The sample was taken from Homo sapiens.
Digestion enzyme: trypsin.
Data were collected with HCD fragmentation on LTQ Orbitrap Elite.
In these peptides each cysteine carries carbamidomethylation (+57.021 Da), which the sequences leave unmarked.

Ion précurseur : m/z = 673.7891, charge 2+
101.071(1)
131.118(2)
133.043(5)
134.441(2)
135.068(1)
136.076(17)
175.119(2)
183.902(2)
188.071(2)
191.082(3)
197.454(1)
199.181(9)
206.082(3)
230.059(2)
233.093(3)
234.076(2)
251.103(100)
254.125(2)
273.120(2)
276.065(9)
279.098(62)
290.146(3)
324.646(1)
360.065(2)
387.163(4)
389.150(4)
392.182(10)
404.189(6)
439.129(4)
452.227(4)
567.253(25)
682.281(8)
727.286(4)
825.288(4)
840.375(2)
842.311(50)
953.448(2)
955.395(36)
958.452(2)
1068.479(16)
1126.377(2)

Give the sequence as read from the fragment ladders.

Converting the precursor at m/z 673.7891 (2+) to neutral mass gives 1345.564 Da.

The y ions, taken from the C-terminus, build up from water plus a proton (19.018):
y2 290.146: +271.128 = a gap that may be D + R (this step gives no order)
y3 404.189: +114.043 = N
y4 567.253: +163.064 = Y
y5 682.281: +115.028 = D
y6 842.311: +160.030 = C(+57.02)
y7 955.395: +113.084 = L/I
y8 1068.479: +113.084 = L/I
What remains between the final y ion and the whole peptide (MH+)? 278.09 = a gap that may be D + Y, or F + M, or M + M(+15.99) (this step gives no order)

b series, reading in from the N-terminus, initial value a proton (1.007):
b2 279.098: +278.091 = a gap that may be D + Y, or F + M, or M + M(+15.99) (this step gives no order)
b3 392.182: +113.084 = L/I

Result: <278.091>LLCDYN<271.128>, incomplete where a mass is shown. L stands for leucine or isoleucine, which have the same mass.

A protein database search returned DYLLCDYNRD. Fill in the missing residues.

DY accounts for the 278.091 gap (calc. 278.090).
RD accounts for the 271.128 gap (calc. 271.128).
Peptide mass: 1345.561 Da (calculated).

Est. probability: 99%
Explained peaks: 290.15 [y2+], 404.19 [y3+], 567.25 [y4+], 682.28 [y5+], 842.31 [y6+], 955.40 [y7+], 1068.48 [y8+], 279.10 [b2+], 392.18 [b3+], 273.12 [y2-NH3+], 387.16 [y3-NH3+], 825.29 [y6-NH3+], 251.10 [a2+], 276.07 [internal CD], 389.15 [internal LCD], 439.13 [internal CDY], 133.04 [C(cam) immonium], 136.08 [Y immonium]